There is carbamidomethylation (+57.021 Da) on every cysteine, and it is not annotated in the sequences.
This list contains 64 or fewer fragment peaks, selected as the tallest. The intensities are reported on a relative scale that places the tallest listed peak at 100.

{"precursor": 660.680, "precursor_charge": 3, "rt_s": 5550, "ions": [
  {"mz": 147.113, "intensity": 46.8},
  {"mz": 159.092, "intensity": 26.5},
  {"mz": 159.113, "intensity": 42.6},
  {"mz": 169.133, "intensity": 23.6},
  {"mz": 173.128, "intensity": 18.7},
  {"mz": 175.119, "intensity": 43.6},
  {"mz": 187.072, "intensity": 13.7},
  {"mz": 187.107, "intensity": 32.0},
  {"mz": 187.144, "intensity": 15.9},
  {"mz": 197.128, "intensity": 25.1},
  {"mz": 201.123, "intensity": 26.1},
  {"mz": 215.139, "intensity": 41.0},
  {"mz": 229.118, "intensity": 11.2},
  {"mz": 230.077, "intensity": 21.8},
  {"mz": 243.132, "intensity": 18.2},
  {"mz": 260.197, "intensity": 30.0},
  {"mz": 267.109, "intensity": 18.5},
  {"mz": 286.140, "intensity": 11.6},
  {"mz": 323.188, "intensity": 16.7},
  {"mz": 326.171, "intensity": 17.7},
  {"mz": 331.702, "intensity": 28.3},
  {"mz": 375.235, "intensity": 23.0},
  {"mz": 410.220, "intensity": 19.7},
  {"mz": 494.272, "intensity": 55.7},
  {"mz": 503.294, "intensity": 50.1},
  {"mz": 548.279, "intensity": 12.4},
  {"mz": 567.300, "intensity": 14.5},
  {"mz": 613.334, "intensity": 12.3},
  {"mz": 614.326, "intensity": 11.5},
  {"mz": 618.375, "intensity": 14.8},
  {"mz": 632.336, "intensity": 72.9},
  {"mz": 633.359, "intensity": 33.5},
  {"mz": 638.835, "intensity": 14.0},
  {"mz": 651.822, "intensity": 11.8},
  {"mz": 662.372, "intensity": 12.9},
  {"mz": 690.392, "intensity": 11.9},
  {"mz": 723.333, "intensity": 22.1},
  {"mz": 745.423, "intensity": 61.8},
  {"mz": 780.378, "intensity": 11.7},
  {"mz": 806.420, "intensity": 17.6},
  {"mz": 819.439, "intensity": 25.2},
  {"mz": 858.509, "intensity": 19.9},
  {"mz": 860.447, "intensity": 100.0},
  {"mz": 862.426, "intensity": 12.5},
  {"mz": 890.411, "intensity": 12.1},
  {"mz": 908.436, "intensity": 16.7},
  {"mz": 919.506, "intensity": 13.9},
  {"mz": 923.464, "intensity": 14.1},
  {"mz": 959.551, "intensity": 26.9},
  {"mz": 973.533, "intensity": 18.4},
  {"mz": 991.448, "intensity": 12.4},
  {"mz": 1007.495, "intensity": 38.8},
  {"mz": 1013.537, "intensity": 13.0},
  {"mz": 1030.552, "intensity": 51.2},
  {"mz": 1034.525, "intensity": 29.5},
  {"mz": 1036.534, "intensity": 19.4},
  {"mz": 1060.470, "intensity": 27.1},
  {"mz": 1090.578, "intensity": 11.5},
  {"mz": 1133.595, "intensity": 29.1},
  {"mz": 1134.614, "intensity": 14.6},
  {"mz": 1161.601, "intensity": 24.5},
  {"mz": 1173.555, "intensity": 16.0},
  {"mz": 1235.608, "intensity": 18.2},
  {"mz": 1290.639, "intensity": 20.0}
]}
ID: KVEHPVEMGLDLEQSLR
P(correct): 0.99
Mods: none; Formula: C85H142N24O28S; Order taken from the database: K1-H4, P5-V6, S15-L16
Ions assigned: 169.13 (int(PV-CO)) | 173.13 (int(SL-CO)) | 175.12 (y1) | 197.13 (int(PV)) | 201.12 (int(SL)) | 215.14 (int(LE-CO)) | 229.12 (int(VE)) | 243.13 (int(LE)) | 267.11 (int(EH)) | 286.14 (int(GLD)) | 326.17 (int(PVE)) | 375.24 (y3) | 410.22 (b7++) | 494.27 (b4) | 503.29 (y4) | 614.33 (y5-H2O) | 632.34 (y5) | 690.39 (b6) | 745.42 (y6) | 819.44 (b7) | 860.45 (y7) | 973.53 (y8) | 1007.50 (b9) | 1030.55 (y9) | 1161.60 (y10) | 1235.61 (b11) | 1290.64 (y11)

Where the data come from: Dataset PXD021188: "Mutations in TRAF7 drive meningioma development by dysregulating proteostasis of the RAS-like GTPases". Origin (species): Homo sapiens. Protein digestion was performed with trypsin. What were the spectra measured on? Q Exactive HF.